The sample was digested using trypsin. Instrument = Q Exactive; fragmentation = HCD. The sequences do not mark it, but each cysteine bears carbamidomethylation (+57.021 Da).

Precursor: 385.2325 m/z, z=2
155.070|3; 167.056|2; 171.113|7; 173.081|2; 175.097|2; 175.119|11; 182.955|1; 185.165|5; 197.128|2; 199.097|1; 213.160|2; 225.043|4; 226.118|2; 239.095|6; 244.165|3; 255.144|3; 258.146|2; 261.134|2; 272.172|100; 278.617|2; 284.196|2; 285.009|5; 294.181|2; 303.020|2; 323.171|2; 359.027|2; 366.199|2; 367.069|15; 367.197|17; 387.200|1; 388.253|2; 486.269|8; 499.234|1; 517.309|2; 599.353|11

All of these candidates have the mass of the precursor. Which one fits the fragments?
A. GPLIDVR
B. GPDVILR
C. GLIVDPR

It is C, GLIVDPR.

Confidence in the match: confident, 99%
Assignments: [(175.119, "y1"), (272.172, "y2"), (387.200, "y3"), (486.269, "y4"), (599.353, "y5"), (171.113, "b2"), (284.196, "b3"), (255.144, "y2-NH3"), (185.165, "IV-CO internal"), (213.160, "IV internal")]